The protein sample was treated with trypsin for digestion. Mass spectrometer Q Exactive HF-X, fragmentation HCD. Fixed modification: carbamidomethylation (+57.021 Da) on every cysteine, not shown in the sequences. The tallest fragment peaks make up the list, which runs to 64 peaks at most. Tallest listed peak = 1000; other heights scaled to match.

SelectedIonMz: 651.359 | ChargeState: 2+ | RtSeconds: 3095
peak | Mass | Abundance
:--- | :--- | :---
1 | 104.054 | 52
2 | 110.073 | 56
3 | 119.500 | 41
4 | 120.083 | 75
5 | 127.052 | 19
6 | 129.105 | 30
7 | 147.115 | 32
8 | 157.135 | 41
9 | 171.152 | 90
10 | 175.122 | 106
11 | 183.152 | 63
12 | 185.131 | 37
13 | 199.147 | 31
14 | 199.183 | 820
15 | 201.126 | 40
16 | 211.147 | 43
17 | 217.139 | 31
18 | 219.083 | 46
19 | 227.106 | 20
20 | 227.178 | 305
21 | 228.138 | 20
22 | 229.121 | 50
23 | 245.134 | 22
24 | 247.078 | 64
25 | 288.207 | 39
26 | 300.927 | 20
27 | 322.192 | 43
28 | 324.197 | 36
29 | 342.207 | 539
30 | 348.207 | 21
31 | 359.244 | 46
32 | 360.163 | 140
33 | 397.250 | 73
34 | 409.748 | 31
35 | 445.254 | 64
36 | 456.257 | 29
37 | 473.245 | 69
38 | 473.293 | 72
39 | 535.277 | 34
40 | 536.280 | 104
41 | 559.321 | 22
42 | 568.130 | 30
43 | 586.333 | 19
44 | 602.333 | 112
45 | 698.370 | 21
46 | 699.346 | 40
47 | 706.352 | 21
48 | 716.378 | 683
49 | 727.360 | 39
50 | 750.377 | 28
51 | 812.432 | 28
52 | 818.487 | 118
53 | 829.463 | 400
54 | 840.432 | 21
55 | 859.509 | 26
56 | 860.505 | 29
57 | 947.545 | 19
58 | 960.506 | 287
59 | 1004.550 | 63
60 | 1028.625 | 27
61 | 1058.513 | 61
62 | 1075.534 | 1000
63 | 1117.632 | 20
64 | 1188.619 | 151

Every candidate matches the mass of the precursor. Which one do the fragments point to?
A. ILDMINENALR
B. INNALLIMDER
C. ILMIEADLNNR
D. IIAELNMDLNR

A

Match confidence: 99%
Fragment matches:
mz,ion
104.054,M immonium
157.135,int(AL-CO)
175.122,y1
185.131,int(AL)
199.183,a2
201.126,int(LD-CO)
217.139,int(MI-CO)
219.083,int(DM-CO)
227.178,b2
228.138,int(IN)
229.121,int(LD)
245.134,int(MI)
247.078,int(DM)
288.207,y2
324.197,b3-H2O
342.207,b3
359.244,y3
360.163,int(LDM)
445.254,a4
473.245,b4
473.293,y4
586.333,b5
602.333,y5
698.370,y6-H2O
699.346,y6-NH3
716.378,y6
812.432,y7-NH3
829.463,y7
960.506,y8
1058.513,y9-NH3
1075.534,y9
1188.619,y10